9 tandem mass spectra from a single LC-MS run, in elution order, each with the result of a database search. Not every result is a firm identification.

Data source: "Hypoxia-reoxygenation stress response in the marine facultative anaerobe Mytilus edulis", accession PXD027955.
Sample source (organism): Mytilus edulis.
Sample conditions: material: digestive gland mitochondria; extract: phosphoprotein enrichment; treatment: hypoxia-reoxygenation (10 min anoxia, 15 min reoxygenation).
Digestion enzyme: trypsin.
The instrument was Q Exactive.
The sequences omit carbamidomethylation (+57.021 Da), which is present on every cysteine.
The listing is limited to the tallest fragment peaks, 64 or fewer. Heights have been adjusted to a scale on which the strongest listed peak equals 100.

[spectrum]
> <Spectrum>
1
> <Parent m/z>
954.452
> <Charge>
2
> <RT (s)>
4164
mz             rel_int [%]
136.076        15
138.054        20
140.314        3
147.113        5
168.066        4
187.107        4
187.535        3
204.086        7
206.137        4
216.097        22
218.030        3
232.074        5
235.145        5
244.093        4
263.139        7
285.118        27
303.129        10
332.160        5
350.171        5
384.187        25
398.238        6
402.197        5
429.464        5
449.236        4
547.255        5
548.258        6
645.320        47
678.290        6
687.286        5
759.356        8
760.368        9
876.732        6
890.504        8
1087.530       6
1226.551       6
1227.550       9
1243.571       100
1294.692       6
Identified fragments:
mz,ion
147.11,y1 +K
645.32,y6
759.36,y7 +N
1243.57,y11
216.10,b2 +SQ
303.13,b3 +S
402.20,b4 +V
1226.55,y11-17
285.12,b3-18
384.19,b4-18
547.26,b5-18
187.11,internal SV
235.15,internal VY-28
263.14,internal VY
332.16,internal SVY-18
350.17,internal SVY
449.24,internal SVYV
136.08,immonium Y
548.26,b5-18 13C
1227.55,y11-17 13C
Putative peptide: SQSVYVPCNINPEASNK via the M+1 peak
Conf.: 99%
Order taken from the database: S1-Q2, Y5-V6, P7-I10, P12-N16

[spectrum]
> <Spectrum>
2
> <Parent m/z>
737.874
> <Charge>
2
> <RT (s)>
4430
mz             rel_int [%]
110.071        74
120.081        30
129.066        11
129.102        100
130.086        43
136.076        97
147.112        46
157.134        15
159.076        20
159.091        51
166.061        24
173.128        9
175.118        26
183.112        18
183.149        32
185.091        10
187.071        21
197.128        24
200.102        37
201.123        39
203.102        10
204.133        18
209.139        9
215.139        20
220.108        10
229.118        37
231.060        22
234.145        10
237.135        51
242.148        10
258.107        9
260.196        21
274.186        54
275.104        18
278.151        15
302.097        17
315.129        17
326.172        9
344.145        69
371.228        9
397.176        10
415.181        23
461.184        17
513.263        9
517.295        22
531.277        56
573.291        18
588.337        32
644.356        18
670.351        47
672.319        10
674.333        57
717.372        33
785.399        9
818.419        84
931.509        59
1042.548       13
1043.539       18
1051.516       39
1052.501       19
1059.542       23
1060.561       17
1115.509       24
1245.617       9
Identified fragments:
mz,ion
147.11,y1 +K
260.20,y2 +L
517.30,y4 +QE
588.34,y5 +A
717.37,y6 +E
818.42,y7 +T
931.51,y8 +L
1245.62,y11 +DAQ
229.12,b2 +LD
344.15,b3 +D
415.18,b4 +A
129.10,y1-18
130.09,y1-17
371.23,y3-18
1042.55,y9-17
672.32,y12-17^2
397.18,b4-18
201.12,a2
302.10,internal DDA
315.13,internal DAQ
Putative peptide: LDDAQLTEAQELK via the M+1 peak
Conf.: 95%
Order taken from the database: L1-D2, Q10-E11

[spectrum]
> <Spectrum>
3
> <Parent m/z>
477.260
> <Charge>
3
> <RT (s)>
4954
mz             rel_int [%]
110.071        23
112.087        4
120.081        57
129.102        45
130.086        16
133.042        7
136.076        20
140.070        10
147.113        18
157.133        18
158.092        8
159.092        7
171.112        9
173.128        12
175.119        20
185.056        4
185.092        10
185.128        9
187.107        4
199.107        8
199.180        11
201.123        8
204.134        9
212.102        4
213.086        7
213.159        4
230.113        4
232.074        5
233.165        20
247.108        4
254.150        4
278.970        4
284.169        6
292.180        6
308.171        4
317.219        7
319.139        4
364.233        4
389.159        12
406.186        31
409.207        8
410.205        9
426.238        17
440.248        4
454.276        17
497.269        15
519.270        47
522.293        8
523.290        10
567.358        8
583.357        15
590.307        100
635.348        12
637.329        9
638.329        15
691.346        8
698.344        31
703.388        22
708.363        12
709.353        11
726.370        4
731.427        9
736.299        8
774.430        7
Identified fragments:
mz,ion
175.12,y1 +R
406.19,y3 +CA
519.27,y4 +I
590.31,y5 +A
703.39,y6 +L
774.43,y7 +A
230.11,b2 +QT
726.37,b7
158.09,y1-17
389.16,y3-17
212.10,b2-18
213.09,b2-17
410.21,b4-18
523.29,b5-18
637.33,b6-18
708.36,b7-18
709.35,b7-17
497.27,internal PTINA
112.09,immonium R-17
133.04,immonium C(cam)
638.33,b6-18 13C
Putative peptide: QTPTINALAICAR via the M+1 peak
Conf.: 80%
Alternative assignments: QTPTLNALAICAR via the M+1 peak, 20%
The sequence fits with Ile and with Leu.

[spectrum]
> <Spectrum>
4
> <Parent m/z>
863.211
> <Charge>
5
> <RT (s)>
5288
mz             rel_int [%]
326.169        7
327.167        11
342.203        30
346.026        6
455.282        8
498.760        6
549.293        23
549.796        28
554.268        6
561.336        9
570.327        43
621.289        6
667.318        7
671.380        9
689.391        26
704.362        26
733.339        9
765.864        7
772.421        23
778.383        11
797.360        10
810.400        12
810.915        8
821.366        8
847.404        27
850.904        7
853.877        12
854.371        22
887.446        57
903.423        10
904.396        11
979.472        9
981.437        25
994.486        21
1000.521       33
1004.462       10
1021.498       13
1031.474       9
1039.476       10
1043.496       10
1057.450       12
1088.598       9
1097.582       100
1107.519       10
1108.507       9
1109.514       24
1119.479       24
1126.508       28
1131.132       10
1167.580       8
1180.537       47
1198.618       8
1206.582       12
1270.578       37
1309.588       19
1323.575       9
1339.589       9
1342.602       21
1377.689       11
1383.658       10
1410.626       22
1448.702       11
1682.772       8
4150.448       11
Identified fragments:
mz,ion
570.33,y5
671.38,y6 +T
772.42,y7 +T
887.45,y8 +D
1000.52,y9 +I
1097.58,y10 +P
549.29,y10^2
797.36,b14^2
904.40,b16^2 +VD
1108.51,y20-18^2
326.17,internal PID
327.17,internal TPQ
549.80,y10^2 13C
Putative peptide: TPSYDNRPPSYGEEVDIREPNKFDADGYPIDTTPQTPK via the M+2 peak
Conf.: 55%

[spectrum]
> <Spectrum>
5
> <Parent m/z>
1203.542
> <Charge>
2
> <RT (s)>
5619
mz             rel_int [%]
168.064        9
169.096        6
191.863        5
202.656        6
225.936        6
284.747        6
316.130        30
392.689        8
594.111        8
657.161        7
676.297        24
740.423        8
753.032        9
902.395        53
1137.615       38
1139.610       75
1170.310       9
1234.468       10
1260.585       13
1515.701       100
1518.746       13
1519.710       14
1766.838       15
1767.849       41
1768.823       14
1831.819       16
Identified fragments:
mz,ion
676.30,y5
902.40,y7 +PE
1260.59,y11
1515.70,y14 +PAS
1766.84,y17-64
316.13,internal PAM[+15.9949]
1767.85,y17-64 13C
Putative peptide: TSWEAPAM[+15.9949]PASGSTLPEGWEER via the M+1 peak
Conf.: 55%

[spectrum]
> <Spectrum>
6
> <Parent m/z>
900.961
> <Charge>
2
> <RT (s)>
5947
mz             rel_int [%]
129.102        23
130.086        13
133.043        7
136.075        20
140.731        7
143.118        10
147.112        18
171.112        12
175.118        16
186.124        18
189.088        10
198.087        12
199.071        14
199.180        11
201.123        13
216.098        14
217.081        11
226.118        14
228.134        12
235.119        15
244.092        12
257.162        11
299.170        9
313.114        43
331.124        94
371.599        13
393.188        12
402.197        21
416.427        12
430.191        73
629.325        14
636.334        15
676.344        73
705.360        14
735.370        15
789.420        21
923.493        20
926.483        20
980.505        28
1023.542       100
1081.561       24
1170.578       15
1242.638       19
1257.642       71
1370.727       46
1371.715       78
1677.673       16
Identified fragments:
mz,ion
147.11,y1 +K
676.34,y6
789.42,y7 +L
926.48,y8 +H
1023.54,y9 +P
1257.64,y11 +SF
629.33,y11^2
1370.73,y12 +I
217.08,b2 +DT
331.12,b3 +N
430.19,b4 +V
129.10,y1-18
130.09,y1-17
201.12,y2-17
199.07,b2-18
313.11,b3-18
189.09,a2
402.20,a4
143.12,internal LG-28
171.11,internal LG
198.09,internal TN-18
216.10,internal TN
235.12,internal PH
299.17,internal GIQ
133.04,immonium C(cam)
Putative peptide: DTNVISFPHLGIQCAK via the M+1 peak
Conf.: 99%
Order taken from the database: D1-T2, S6-F7, G11-A15

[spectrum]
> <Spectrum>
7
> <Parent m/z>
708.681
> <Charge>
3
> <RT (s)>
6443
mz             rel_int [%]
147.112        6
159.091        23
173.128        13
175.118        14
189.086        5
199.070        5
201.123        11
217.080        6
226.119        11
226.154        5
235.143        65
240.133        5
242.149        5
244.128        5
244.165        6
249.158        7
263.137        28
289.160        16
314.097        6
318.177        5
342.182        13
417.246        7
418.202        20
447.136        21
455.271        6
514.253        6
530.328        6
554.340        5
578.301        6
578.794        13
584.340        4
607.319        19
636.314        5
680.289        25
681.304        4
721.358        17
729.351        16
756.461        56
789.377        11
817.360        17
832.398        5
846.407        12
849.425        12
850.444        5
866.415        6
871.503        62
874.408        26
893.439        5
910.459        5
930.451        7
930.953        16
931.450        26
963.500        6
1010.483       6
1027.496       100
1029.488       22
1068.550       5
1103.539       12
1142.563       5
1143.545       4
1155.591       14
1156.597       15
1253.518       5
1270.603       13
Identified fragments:
mz,ion
175.12,y1 +R
289.16,y2 +N
418.20,y3 +E
680.29,y5 +FD
817.36,y6 +H
930.45,y7 +L
1027.50,y8 +P
514.25,y8^2
1155.59,y9 +K
578.30,y9^2
1270.60,y10 +D
874.41,y14^2
930.95,y15^2 +I
263.14,b2 +VY
1010.48,y8-17
235.14,a2
226.15,internal KP
244.13,internal DK
159.09,immonium W
931.45,y15^2 13C
1156.60,y9 13C
Putative peptide: VYIGSFWDKPLHFDENR via the M+1 peak
Conf.: 99%
Order taken from the database: V1-Y2, G4-W7, F13-D14

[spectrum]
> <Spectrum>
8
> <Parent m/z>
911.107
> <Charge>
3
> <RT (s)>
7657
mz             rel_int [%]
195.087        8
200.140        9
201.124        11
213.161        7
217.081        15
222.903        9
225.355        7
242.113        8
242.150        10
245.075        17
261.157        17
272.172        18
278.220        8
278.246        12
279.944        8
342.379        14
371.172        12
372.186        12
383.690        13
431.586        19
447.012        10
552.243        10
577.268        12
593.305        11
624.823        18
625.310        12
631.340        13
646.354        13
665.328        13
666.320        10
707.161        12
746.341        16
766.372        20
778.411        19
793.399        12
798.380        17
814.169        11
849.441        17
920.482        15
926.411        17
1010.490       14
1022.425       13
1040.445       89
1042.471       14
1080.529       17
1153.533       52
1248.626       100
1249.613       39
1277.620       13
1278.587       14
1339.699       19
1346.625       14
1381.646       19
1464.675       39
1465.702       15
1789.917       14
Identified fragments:
mz,ion
261.16,y2 +NK
631.34,y5 +QIE
778.41,y6 +F
849.44,y7 +A
920.48,y8 +A
1248.63,y12
624.82,y12^2
1464.68,y14 +DT
195.09,b2 +HG
552.24,b5 +LED
665.33,b6 +L
766.37,b7 +T
383.69,b7^2
926.41,b8 +C
1040.45,b9 +N
1153.53,b10 +I
577.27,b10^2
1381.65,b12 +LD
372.19,y3-18
1022.43,b9-18
625.31,b11-17^2
217.08,internal DT
242.11,internal PGS
242.15,internal QI
Putative peptide: HGLEDLTCNILDTPGSSAAFQIENK via the M+1 peak
Conf.: 99%
Order taken from the database: H1-G2, L3-D5, P14-S17, Q21-E23, N24-K25

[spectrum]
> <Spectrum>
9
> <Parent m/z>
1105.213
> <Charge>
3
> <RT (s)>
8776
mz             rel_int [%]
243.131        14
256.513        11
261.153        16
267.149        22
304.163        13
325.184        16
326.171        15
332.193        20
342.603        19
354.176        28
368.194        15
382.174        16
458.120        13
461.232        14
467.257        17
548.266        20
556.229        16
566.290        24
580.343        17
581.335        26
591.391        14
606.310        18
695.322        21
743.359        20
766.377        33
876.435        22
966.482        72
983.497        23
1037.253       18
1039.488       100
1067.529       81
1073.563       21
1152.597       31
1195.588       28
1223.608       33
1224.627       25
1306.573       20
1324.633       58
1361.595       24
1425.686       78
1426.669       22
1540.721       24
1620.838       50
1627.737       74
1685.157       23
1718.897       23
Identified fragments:
mz,ion
261.15,y2 +NK
332.19,y3 +A
461.23,y4 +E
548.27,y5 +S
876.44,y8 +TNL
1039.49,y9 +Y
1152.60,y10 +I
1223.61,y11 +A
1425.69,y13 +AM
354.18,b4-18
467.26,b5-18
580.34,b6-18
581.34,b6-17
556.23,internal PANTGD
Putative peptide: GNTVLLPANTGDVSSM[+15.9949]VSQAMAIYTNLSEANK via the M+1 peak
Conf.: 80%
Alternative assignments: GNTVLLPANTGDVSSMVSQAM[+15.9949]AIYTNLSEANK via the M+1 peak, 5%
Too few site-determining ions to place the modification firmly.